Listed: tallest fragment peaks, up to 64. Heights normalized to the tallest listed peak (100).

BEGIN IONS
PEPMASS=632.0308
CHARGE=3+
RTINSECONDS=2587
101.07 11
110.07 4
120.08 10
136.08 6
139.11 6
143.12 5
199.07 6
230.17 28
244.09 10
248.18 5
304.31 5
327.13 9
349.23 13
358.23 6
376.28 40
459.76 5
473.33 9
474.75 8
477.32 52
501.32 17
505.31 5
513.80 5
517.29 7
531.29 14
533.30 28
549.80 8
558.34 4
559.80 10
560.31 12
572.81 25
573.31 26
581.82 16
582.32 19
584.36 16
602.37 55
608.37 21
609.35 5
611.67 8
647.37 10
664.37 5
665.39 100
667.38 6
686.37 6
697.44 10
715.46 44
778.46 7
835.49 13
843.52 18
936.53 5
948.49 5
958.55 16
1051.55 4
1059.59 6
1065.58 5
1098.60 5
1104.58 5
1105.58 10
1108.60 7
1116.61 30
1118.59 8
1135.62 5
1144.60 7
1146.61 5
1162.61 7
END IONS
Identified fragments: y1 at 376.28; y2 at 477.32; y3 at 608.37; y4 at 665.39; y5 at 778.46; y6 at 835.49; y7 at 936.53; y8 at 1051.55; b3 at 501.32; b4 at 602.37; b5 at 715.46; b6 at 843.52; b7 at 958.55; b8 at 1059.59; b9 at 1116.61; y4-H2O at 647.37; y7-H2O^2 at 459.76; y8-H2O^2 at 517.29; y9-NH3 at 1162.61; b4-H2O at 584.36; b5-H2O at 697.44; b9-H2O at 1098.60; a3 at 473.33; internal-QD at 244.09; imm. Q at 101.07; tag ion at 230.17
Assignment: (+229.16)-GTITIQDTGIGMTK(+229.16) (near certain)
Modifications: a TMT 6/10/11-plex tag on the N-terminus and a TMT 6/10/11-plex tag on K14
Mass error: +3.1 ppm
Bonds covered: 11 of 13
Protein match: Heat shock protein 75 kDa, mitochondrial (Trap1, Q5XHZ0)
Position in protein: 154-167
Protein's organism: Rattus norvegicus
Precursor neutral mass: 1893.071 Da

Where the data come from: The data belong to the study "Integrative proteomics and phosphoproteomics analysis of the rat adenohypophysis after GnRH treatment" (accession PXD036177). Sample from Rattus norvegicus. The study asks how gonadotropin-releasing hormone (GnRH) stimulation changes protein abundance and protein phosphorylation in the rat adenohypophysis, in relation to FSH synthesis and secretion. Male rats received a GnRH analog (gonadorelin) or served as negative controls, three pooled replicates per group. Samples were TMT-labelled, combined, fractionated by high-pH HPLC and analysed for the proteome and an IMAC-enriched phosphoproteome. Sample conditions: material: adenohypophysis; multiplexed conditions: negative control and GnRH (gonadorelin) treated. Proteins were digested with trypsin. MS/MS on Q Exactive HF, fragmentation by HCD.